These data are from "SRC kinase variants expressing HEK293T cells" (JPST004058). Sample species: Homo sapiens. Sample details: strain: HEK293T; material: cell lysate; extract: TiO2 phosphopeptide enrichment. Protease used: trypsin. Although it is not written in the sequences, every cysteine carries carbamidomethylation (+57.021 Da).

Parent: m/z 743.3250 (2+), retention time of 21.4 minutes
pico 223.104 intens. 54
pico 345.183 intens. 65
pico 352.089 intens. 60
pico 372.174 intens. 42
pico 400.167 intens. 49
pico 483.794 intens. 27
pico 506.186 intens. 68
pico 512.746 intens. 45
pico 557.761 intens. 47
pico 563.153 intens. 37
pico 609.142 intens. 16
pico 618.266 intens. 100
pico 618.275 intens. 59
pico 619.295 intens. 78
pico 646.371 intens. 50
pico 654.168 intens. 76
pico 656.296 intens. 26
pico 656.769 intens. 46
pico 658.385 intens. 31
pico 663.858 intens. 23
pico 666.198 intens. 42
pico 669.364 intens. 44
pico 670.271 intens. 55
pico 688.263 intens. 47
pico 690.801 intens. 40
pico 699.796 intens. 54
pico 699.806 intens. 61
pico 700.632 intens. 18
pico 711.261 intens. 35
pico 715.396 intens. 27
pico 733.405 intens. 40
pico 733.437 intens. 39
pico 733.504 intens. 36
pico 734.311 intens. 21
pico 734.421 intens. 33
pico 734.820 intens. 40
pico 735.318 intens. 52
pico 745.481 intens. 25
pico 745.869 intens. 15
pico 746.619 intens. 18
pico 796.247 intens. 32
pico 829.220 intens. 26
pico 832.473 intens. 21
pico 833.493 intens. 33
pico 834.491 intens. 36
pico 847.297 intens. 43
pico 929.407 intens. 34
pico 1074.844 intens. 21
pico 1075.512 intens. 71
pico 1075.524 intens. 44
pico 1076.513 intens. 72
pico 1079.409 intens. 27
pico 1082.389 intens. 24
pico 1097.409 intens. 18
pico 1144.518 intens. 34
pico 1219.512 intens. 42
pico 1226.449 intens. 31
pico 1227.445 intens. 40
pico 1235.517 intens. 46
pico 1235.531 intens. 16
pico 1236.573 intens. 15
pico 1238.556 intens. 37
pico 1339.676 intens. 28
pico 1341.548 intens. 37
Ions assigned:
  654.168 b(4)+
  1076.513 y(8)+ iso1
  1075.512 y(8)+
  699.806 y(10)++
  618.275 y(9)++
  670.271 b(10)++
  223.104 a(2)+
  735.318 prec-NH3++ iso1
  646.371 y(5)+
  666.198 internal-YCY(+79.97)V
  733.405 y(6)+
  734.820 prec-NH3++
  1227.445 b(9)+ iso1
  690.801 y(10)-H2O++
  1226.449 b(9)+
  715.396 y(6)-H2O+
  1079.409 b(8)-H2O+
  832.473 y(7)+
  734.311 prec-H2O++
  1097.409 b(8)+
  1235.531 y(9)+
Proposed peptide: SYCY(+79.97)VSKEELK (prob. 99%)
Formula: C62H97N14O24PS; Error: +6.5 ppm; Cleavages seen: 9 of 10; Protein: Isopentenyl-diphosphate Delta-isomerase 1 (IDI1, Q13907); Protein positions: 170-180; Precursor neutral mass: 1484.635 Da